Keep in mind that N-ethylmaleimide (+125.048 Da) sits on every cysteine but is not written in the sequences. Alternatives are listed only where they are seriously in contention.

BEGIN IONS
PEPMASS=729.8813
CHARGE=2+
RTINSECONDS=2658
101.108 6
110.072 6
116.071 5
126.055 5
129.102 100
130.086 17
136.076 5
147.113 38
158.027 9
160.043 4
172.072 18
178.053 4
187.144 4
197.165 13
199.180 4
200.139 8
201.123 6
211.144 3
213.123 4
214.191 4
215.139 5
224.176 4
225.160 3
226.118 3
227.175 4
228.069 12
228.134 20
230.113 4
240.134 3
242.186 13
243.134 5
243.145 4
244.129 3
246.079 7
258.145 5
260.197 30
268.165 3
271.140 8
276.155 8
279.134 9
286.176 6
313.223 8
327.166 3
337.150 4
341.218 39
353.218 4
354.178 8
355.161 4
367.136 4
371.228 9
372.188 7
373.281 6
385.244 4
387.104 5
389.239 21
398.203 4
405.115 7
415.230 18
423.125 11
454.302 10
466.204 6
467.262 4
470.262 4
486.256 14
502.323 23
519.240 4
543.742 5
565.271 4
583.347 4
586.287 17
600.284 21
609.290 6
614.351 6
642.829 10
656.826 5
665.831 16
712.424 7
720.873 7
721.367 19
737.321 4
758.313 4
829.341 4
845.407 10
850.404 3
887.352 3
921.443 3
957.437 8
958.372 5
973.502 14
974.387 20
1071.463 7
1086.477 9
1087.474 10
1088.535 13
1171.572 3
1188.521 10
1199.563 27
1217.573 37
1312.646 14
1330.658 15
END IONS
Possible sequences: {"KIEDKCDEILK": "99%"}
Calculated monoisotopic mass: 1457.7436 Da
Mass error: +3.1 ppm
Share of listed intensity explained: 54%
Bonds covered: 9 of 10
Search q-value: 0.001
Organism: Caenorhabditis elegans
Observed mass: 1457.748 Da
Residues the ladder does not order: C6-D7
Fragment matches:
- a1, 101.108
- y1-H2O, 129.102
- y1-NH3, 130.086
- y1, 147.113
- internal-IL-CO, 199.180
- a2, 214.191
- internal-IE-CO, 215.139
- b2-H2O, 224.176
- b2-NH3, 225.160
- internal-IL, 227.175
- b2, 242.186
- internal-IE, 243.134
- internal-DK, 244.129
- y2, 260.197
- b3-H2O, 353.218
- b3, 371.228
- y3, 373.281
- b4, 486.256
- y4, 502.323
- b8^2, 543.742
- b9^2, 600.284
- y9^2, 609.290
- b5, 614.351
- b10^2, 656.826
- y10^2, 665.831
- prec-H2O^2, 720.873
- prec-NH3^2, 721.367
- y6, 845.407
- b7, 957.437
- y7, 973.502
- b8, 1086.477
- b8 13C, 1087.474
- y8, 1088.535
- a9, 1171.572
- b9, 1199.563
- y9, 1217.573
- b10, 1312.646
- y10, 1330.658

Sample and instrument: The biological material was derived from Caenorhabditis elegans. The sample: material: whole worms; genotype: wild type; time: day 5 of adulthood; extract: diGly (K-ε-GG) peptide enrichment; treatment: vector RNAi (control). Protein digestion was performed with trypsin. Data were collected with HCD fragmentation on Q Exactive HF.